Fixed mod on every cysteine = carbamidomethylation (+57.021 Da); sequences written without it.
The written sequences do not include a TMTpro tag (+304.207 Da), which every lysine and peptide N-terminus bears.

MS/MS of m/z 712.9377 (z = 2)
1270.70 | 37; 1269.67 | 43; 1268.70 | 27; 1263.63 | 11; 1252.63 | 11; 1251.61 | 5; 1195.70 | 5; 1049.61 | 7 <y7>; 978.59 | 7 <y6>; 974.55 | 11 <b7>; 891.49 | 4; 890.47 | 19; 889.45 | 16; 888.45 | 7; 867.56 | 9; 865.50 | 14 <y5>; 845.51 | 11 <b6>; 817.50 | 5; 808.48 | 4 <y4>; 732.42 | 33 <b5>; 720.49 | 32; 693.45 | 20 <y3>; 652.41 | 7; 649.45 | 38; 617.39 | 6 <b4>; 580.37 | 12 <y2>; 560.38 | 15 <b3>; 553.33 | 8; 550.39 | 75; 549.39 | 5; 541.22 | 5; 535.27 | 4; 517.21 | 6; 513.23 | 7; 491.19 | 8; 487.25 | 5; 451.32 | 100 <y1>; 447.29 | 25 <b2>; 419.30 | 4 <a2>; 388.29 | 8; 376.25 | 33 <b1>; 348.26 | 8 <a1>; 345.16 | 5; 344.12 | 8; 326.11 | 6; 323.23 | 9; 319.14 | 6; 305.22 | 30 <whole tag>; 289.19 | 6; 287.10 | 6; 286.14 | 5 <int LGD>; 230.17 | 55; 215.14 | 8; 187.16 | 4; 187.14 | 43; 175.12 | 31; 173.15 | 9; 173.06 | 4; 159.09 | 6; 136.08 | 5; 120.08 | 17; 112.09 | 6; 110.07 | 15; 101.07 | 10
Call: AALGDLEK
Assignment confidence: 0.99
Modifications: only the fixed ones
Elemental formula: C51[13C]14H111N11[15N]4O19
Bond coverage: 7 of 7
From protein: FK506-binding protein-like (Fkbpl, O35450)
Position in protein: 295-302

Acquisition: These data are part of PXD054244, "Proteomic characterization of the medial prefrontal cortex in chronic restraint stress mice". The biological source of the sample is Mus musculus. Recorded for this sample: material: medial prefrontal cortex. Enzyme: trypsin. Data were collected on Orbitrap Fusion Lumos.